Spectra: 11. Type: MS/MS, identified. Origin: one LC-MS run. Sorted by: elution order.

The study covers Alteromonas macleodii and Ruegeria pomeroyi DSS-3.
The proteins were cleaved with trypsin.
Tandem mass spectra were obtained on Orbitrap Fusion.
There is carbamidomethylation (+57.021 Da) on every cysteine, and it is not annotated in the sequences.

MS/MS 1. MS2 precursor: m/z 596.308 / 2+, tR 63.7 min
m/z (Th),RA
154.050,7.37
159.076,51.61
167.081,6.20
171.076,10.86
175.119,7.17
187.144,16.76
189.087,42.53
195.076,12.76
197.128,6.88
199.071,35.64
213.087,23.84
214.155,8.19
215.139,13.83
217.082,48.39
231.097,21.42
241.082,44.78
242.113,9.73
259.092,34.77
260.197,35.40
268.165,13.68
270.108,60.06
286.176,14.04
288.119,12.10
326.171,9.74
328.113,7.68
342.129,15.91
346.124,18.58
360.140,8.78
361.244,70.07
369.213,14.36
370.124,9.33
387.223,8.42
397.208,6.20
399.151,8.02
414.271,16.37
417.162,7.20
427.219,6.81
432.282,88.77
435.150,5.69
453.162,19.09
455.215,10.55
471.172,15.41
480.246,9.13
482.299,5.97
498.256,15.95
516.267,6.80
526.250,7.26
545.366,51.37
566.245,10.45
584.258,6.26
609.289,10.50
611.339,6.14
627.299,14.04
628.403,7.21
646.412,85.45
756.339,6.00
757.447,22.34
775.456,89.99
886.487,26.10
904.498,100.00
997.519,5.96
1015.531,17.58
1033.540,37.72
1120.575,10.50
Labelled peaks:
- 159.076: b2
- 187.144: internal TL-CO
- 189.087: internal SE-CO
- 197.128: internal TL-H2O
- 199.071: internal SE-H2O
- 213.087: internal ET-H2O
- 215.139: internal TL
- 217.082: internal SE
- 231.097: internal ET
- 241.082: internal EE-H2O
- 259.092: internal EE
- 260.197: y2
- 268.165: internal TLA-H2O
- 270.108: b3-H2O
- 286.176: internal TLA
- 288.119: b3
- 328.113: internal SEE-H2O
- 342.129: internal EET-H2O
- 346.124: internal SEE
- 360.140: internal EET
- 361.244: y3
- 387.223: internal TLAT
- 399.151: b4-H2O
- 414.271: y4-H2O
- 417.162: b4
- 432.282: y4
- 545.366: y5
- 628.403: y6-H2O
- 646.412: y6
- 757.447: y7-H2O
- 775.456: y7
- 886.487: y8-H2O
- 904.498: y8
- 1015.531: y9-H2O
- 1033.540: y9
- 1120.575: y10
Proposed peptide: ASEEETLATIK
Assignment confidence: secure
Lower-ranked matches: nothing close
Elemental formula: C50H86N12O21

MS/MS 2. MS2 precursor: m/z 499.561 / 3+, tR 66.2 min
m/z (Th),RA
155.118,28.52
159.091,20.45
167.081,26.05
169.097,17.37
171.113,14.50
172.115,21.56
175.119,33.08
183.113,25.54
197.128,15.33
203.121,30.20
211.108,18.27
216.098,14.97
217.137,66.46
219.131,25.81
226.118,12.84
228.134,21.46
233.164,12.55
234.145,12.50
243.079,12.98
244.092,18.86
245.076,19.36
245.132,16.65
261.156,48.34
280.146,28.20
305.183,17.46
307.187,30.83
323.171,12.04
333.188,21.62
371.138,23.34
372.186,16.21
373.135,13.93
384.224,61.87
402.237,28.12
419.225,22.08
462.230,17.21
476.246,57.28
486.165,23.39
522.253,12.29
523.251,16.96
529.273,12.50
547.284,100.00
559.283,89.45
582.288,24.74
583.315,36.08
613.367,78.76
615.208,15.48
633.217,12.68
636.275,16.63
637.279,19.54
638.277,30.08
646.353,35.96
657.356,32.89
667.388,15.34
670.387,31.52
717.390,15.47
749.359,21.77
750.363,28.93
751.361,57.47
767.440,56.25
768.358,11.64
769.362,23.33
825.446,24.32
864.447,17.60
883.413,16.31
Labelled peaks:
- 243.079: b2-H2O
- 261.156: y2
- 371.138: b3-H2O
- 372.186: y3-NH3
- 373.135: internal QDE
- 476.246: y4
- 486.165: b4-H2O
- 529.273: y5-H2O
- 547.284: y5
- 615.208: b5-H2O
- 633.217: b5
- 646.353: y6
- 717.390: y7
Proposed peptide: EMQDEFAVASQNK
Assignment confidence: secure
Lower-ranked matches: nothing close
Elemental formula: C62H97N17O24S
Probably mixed in: KGEAASLPALPEGTR (3+, m/z 499.61): y1 175.119, y3 333.188, y4 462.230, y5 559.283, b7 657.356, b9 825.446

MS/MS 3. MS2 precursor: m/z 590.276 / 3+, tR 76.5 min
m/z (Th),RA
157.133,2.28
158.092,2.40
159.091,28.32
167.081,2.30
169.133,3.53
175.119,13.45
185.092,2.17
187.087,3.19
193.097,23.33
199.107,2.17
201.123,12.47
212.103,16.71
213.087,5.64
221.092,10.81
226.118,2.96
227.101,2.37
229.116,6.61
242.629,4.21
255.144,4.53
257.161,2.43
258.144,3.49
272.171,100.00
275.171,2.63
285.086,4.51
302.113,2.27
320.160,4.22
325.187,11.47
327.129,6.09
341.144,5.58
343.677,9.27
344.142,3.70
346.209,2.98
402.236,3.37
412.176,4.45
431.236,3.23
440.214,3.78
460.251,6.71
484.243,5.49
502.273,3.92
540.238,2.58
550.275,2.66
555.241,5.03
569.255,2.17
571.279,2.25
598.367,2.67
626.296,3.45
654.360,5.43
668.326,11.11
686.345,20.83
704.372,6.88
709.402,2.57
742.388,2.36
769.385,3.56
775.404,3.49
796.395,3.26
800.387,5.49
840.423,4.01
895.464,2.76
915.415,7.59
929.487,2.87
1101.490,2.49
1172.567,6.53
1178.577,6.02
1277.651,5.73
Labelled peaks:
- 159.091: imm W
- 201.123: a2
- 229.116: b2
- 257.161: y2-H2O
- 258.144: y2-NH3
- 275.171: y2
- 325.187: internal PNL
- 327.129: internal DPN
- 341.144: internal NPE
- 343.677: y6++
- 344.142: b3
- 346.209: y3
- 440.214: internal DPNL
- 460.251: y4
- 540.238: internal PENAQ
- 555.241: b5
- 571.279: y5-H2O
- 626.296: internal PNLWD
- 668.326: b6
- 686.345: y6
- 800.387: y7
- 915.415: y8
- 1101.490: y9
Proposed peptide: VEDPNLWDNPENAQK
Assignment confidence: secure
Lower-ranked matches: nothing close
Elemental formula: C76H113N21O28
Probably mixed in: GYVLRDPQADGLPDPR (3+, m/z 590.30): y1 175.119, b2 221.092, y2 272.171, b3 320.160, y6 654.360, b6 704.372, y7 769.385, y8 840.423, b8 929.487, b11 1172.567

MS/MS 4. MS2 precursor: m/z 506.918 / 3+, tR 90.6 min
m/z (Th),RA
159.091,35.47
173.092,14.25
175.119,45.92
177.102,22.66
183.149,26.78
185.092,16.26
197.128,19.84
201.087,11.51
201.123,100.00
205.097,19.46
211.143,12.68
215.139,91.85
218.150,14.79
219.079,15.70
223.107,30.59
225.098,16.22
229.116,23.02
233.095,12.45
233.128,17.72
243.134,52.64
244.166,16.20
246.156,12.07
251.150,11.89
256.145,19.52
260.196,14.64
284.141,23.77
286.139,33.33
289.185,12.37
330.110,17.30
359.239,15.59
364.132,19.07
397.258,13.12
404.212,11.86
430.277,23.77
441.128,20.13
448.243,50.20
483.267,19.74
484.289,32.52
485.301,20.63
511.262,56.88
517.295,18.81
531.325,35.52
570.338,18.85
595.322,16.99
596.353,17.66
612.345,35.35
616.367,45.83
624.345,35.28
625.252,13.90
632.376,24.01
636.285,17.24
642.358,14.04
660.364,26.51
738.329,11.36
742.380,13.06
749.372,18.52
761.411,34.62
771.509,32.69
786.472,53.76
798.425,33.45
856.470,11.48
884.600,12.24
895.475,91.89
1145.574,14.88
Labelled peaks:
- 159.091: imm W
- 215.139: a2
- 243.134: b2
- 260.196: y2
- 397.258: y3
- 448.243: y7++
- 484.289: y4
- 595.322: y5-NH3
- 612.345: y5
- 636.285: internal PWQSH
- 749.372: internal PWQSHL
- 798.425: y6
- 895.475: y7
- 1145.574: y9
Proposed peptide: LEMSYPWQSHLK
Assignment confidence: secure
Lower-ranked matches: nothing close
Elemental formula: C70H103N17O19S
Probably mixed in: DLGIVLDAAK (2+, m/z 507.80): y2 218.150, b2 229.116, b3 286.139, y3 289.185, y4 404.212, y5 517.295, y6 616.367, y8 786.472

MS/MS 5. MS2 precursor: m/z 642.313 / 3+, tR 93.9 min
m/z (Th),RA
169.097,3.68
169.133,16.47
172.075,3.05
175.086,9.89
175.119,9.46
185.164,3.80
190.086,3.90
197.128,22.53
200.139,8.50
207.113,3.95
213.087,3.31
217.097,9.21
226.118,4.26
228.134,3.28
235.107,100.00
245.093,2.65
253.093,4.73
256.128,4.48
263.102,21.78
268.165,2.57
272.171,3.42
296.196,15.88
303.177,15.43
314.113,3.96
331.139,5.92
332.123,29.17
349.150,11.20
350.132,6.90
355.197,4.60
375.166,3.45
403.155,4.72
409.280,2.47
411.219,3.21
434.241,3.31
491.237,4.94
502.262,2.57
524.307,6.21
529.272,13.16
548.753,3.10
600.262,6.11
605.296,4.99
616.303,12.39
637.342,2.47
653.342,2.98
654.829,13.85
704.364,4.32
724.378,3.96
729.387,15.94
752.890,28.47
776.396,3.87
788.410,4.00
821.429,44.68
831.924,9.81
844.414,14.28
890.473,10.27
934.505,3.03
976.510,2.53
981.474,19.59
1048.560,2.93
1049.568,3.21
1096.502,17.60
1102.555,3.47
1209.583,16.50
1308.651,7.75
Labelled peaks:
- 169.097: internal AP
- 169.133: internal PV-CO
- 175.119: y1
- 197.128: internal PV
- 235.107: a2
- 245.093: b2-H2O
- 253.093: internal DH
- 256.128: internal SAP
- 263.102: b2
- 268.165: internal APV
- 296.196: internal PVV
- 303.177: y2
- 332.123: b3-H2O
- 350.132: b3
- 355.197: internal SAPV
- 409.280: internal PVVL
- 491.237: y8++
- 524.307: internal PVVLD
- 529.272: y4
- 548.753: y9++
- 605.296: y10++
- 616.303: y5
- 654.829: y11++
- 704.364: y12++
- 729.387: y6
- 752.890: y13++
- 788.410: y14++
- 831.924: y15++
- 844.414: y7
- 981.474: y8
- 1096.502: y9
- 1209.583: y10
- 1308.651: y11
Proposed peptide: DFSAPVVLDHDLSPEQR
Assignment confidence: probable
Lower-ranked matches: nothing close
Elemental formula: C84H129N23O29

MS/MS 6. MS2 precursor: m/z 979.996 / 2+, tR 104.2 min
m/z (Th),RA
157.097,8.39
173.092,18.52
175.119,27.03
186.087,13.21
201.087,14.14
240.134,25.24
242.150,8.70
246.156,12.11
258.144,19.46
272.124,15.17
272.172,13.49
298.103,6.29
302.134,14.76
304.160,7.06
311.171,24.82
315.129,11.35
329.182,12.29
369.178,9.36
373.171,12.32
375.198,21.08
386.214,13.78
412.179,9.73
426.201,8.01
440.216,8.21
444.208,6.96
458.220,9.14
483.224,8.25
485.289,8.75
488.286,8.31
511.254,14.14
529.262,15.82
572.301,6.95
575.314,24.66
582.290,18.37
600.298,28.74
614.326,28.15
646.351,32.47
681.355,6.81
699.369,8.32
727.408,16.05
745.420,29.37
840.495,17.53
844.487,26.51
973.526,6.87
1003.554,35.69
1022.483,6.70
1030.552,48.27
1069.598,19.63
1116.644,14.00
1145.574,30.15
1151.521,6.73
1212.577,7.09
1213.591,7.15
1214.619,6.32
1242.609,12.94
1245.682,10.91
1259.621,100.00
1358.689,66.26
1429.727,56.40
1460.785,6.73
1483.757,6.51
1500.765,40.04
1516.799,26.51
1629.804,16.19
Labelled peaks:
- 175.119: y1
- 186.087: b2
- 272.124: internal GVD
- 272.172: y2
- 298.103: b3-NH3
- 311.171: internal VNP
- 315.129: b3
- 386.214: y3
- 440.216: internal EVNP
- 485.289: y4
- 614.326: y5
- 727.408: y6
- 840.495: y7
- 1003.554: y8
- 1116.644: y9
- 1245.682: y10
- 1516.799: y13
Proposed peptide: ANEQGVDEIYLIEVNPR
Assignment confidence: secure
Lower-ranked matches: nothing close
Elemental formula: C85H135N23O30
Probably mixed in: GVTAEAAVNDGEVVASLAER (2+, m/z 979.50): b2 157.097, b3 258.144, y2 304.160, b4 329.182, y3 375.198, y4 488.286, b6 529.262, y5 575.314, b7 600.298, y6 646.351, b8 699.369, y7 745.420, y8 844.487, y9 973.526, y10 1030.552, y11 1145.574, y12 1259.621, y13 1358.689, y14 1429.727, y15 1500.765, y16 1629.804

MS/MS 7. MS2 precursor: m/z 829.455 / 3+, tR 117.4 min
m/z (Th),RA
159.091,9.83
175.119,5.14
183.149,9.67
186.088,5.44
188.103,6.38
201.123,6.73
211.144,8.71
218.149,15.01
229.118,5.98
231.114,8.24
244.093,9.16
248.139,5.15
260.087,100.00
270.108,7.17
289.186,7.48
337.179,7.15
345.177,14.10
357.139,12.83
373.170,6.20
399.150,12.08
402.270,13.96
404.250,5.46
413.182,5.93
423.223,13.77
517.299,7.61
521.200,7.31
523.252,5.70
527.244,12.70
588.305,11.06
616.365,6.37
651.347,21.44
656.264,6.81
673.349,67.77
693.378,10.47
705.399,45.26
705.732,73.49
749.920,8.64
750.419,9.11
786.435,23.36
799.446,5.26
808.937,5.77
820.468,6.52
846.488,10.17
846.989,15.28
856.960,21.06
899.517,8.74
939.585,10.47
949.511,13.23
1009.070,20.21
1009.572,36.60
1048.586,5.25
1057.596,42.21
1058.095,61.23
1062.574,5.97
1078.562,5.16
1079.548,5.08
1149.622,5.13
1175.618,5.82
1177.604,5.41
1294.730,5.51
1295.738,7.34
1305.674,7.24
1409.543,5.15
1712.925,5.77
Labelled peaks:
- 201.123: y2-NH3
- 218.149: y2
- 260.087: b3
- 289.186: y3
- 345.177: a4
- 373.170: b4
- 402.270: y4
- 423.223: internal DLPP
- 517.299: y5
- 588.305: b11-NH3++
- 616.365: y6
- 846.488: y15++
- 846.989: y15++ isotope
- 939.585: y9
- 1009.070: y18++
- 1009.572: y18++ isotope
- 1048.586: y19-H2O++
- 1057.596: y19++
- 1058.095: y19++ isotope
- 1079.548: b10
- 1175.618: b11-NH3
- 1294.730: y12
- 1295.738: y12 isotope
Proposed peptide: SGDLPPIDQRIPEEPLIVDLAAK
Assignment confidence: secure
Lower-ranked matches: nothing close
Elemental formula: C111H184N28O36
Probably mixed in: QFDFM[Oxidation]SPWEGADYILPGDEKK (3+, m/z 830.38): y3 404.250, y6 673.349, y7 786.435, y8 899.517, y9 1062.574, y10 1177.604, y12 1305.674

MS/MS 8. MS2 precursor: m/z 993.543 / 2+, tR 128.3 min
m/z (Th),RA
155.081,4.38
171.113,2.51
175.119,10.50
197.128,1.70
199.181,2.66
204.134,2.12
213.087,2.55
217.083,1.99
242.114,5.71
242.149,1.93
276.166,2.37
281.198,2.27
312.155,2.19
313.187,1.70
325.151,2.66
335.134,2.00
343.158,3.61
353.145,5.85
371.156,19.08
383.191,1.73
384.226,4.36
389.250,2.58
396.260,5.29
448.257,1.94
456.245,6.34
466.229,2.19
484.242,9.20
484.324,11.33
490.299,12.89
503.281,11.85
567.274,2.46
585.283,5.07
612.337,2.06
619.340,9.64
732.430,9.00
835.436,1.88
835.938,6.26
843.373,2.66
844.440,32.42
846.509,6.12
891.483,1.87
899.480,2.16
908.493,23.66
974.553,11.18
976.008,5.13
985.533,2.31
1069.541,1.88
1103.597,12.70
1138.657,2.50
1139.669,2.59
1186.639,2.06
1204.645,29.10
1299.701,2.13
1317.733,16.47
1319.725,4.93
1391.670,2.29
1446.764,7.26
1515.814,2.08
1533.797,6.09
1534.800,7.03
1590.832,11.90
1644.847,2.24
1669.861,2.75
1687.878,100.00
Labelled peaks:
- 155.081: internal PG
- 171.113: b2
- 175.119: y1
- 217.083: internal SE
- 242.114: internal PGS
- 276.166: y2
- 281.198: b3-H2O
- 371.156: internal PGSE
- 389.250: y3
- 396.260: b4
- 484.242: internal PGSEI
- 490.299: y4
- 619.340: y5
- 732.430: y6
- 835.436: y15-H2O++
- 835.938: y15-NH3++
- 844.440: y15++
- 899.480: y16-H2O++
- 908.493: y16++
- 974.553: y8
- 1103.597: y9
- 1186.639: y10-H2O
- 1204.645: y10
- 1299.701: y11-H2O
- 1317.733: y11
- 1446.764: y12
- 1533.797: y13
- 1534.800: y13 isotope
- 1590.832: y14
- 1669.861: y15-H2O
- 1687.878: y15
Proposed peptide: GIKPGSEITEELLETLTR
Assignment confidence: secure
Lower-ranked matches: nothing close
Elemental formula: C86H148N22O31

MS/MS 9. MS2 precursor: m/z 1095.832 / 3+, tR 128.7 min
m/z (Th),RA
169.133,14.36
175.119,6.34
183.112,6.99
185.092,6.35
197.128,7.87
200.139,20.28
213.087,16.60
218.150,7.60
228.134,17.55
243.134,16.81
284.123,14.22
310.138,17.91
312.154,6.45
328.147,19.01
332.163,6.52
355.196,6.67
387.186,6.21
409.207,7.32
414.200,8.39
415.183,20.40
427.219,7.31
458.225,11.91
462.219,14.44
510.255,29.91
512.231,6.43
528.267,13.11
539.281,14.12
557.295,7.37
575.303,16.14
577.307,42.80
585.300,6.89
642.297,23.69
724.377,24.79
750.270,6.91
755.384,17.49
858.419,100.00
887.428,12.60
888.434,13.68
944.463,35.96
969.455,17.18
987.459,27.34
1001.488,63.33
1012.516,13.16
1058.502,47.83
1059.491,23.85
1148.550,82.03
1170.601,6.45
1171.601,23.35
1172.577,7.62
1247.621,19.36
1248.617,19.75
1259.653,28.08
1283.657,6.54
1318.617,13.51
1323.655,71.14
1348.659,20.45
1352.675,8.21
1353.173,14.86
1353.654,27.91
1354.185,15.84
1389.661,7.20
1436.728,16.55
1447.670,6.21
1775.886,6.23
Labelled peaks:
- 200.139: y2-H2O
- 218.150: y2
- 284.123: internal PAD
- 332.163: internal VMT
- 355.196: internal PVSA
- 414.200: internal NDLA
- 415.183: internal ADLD
- 462.219: y4
- 512.231: internal PADLD
- 557.295: y5-H2O
- 575.303: y5
- 750.270: b7-H2O
- 858.419: y8
- 969.455: y9-H2O
- 987.459: y9
- 1058.502: y10
- 1318.617: y12
- 1389.661: y13
Proposed peptide: FATSDDMPVSAVMTTNDLAM[Oxidation]LAEPADLDEAK
Assignment confidence: probable
Lower-ranked matches: nothing close
Elemental formula: C138H221N33O53S3
Probably mixed in: GTIDAVQSDDDSM[Oxidation]ASPTEVTVFGGYFPFASR (3+, m/z 1095.17): y1 175.119, b4 387.186, b5 458.225, y5 577.307, y6 724.377, y8 944.463, y9 1001.488, y10 1148.550, y11 1247.621, y12 1348.659

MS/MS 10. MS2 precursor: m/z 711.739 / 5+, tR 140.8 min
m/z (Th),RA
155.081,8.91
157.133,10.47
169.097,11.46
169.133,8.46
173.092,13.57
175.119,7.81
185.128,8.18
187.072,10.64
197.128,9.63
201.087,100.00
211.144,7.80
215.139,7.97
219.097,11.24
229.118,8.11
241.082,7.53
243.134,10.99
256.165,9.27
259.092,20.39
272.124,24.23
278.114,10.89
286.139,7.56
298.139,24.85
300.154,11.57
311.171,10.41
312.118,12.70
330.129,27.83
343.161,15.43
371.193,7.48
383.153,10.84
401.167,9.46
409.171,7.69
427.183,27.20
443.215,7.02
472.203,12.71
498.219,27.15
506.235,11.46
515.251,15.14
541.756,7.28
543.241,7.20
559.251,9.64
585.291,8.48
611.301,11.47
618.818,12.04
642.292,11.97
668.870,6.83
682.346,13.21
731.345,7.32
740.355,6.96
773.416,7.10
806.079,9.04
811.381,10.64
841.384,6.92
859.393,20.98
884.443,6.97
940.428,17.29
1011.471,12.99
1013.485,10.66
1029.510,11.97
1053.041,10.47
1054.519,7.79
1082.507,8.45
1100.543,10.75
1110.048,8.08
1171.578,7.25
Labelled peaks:
- 201.087: y2-H2O
- 219.097: y2
- 256.165: b3
- 272.124: y3-H2O
- 286.139: internal LDG
- 298.139: internal EAP
- 300.154: internal ALD
- 312.118: internal EEA-H2O
- 330.129: internal EEA
- 343.161: y4-H2O
- 371.193: b4
- 401.167: internal AEEA
- 427.183: internal EEAP
- 443.215: internal LEEA
- 498.219: internal PAEEA
- 543.241: y6-H2O
- 559.251: b6
- 611.301: internal PAEEAL
- 642.292: b7-H2O
- 731.345: b8
- 841.384: b9-H2O
- 859.393: b9
- 1029.510: b11
- 1100.543: b12
- 1171.578: b13
Proposed peptide: AALDGMTAQLGAAGVDLGELEEAPAEEALAEEAAAEA
Assignment confidence: probable
Lower-ranked matches: nothing close
Elemental formula: C149H240N38O60S

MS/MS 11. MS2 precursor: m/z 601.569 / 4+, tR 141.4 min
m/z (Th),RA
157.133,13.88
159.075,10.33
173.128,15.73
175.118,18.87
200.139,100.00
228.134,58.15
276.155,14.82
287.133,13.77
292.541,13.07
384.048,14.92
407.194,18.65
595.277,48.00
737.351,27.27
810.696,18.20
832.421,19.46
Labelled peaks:
- 159.075: internal SA
- 200.139: a2
- 228.134: b2
- 276.155: y2
- 287.133: internal SAQ
- 407.194: y3
- 595.277: y5
- 737.351: y7
- 832.421: y16++
Proposed peptide: NISAQLIDDVRGVTLAAASTMEK
Assignment confidence: probable
Lower-ranked matches: nothing close
Elemental formula: C101H175N29O36S